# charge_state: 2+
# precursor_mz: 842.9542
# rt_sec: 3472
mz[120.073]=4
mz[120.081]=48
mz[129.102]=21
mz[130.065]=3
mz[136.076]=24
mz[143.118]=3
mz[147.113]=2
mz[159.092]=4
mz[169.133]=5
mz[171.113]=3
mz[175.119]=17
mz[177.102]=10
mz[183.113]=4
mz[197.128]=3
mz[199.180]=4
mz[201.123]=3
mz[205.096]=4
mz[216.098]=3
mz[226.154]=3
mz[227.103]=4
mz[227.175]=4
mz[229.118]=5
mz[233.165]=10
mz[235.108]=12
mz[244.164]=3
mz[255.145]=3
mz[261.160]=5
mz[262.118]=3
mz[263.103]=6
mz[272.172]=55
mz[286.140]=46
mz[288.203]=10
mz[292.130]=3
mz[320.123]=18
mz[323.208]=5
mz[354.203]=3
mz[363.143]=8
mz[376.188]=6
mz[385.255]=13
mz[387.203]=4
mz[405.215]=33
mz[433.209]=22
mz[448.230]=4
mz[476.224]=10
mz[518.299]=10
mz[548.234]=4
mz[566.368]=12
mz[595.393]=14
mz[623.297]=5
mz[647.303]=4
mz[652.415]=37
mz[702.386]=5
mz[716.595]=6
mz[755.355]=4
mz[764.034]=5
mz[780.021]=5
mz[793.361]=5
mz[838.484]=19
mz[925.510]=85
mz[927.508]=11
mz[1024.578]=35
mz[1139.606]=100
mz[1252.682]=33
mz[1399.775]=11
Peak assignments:
* 120.081 = F immonium
* 143.118 = a2
* 171.113 = b2
* 175.119 = y1
* 199.180 = LI-CO internal
* 201.123 = ID-CO internal
* 227.175 = LI internal
* 229.118 = ID internal
* 233.165 = FI-CO internal
* 235.108 = DF-CO internal
* 255.145 = y2-NH3
* 261.160 = FI internal
* 263.103 = DF internal
* 272.172 = y2
* 286.140 = b3
* 320.123 = GDF internal
* 376.188 = DFI internal
* 385.255 = y3
* 405.215 = a4
* 433.209 = b4
* 595.393 = y5
* 652.415 = y6
* 838.484 = y7
* 925.510 = y8
* 1024.578 = y9
* 1139.606 = y10
* 1252.682 = y11
Candidate: IGDFIDVSE[Carbamidomethyl]GPLIPR (confidence 90%)
Formula: C76H121N19O24 | Precursor mass error: +6.3 ppm | Matched intensity: 73% | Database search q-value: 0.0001 | Protein match: Large ribosomal subunit protein mL39 (MRPL39, Q9NYK5) | Organism: Homo sapiens | Precursor neutral mass: 1683.894 Da | Residues whose order the peaks leave open: I1-G2, P11-L12

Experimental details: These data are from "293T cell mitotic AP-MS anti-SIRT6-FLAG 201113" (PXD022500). The sample originates from Homo sapiens. Sample conditions: strain: HEK293T; material: cells; treatment: paclitaxel (mitotic arrest); time: mitosis; medium: DMEM with 10% fetal bovine serum; extract: anti-FLAG immunoprecipitation, in-gel digest. The proteins had been digested by trypsin. Peptides were fragmented with HCD and the spectra were recorded on Q Exactive HF.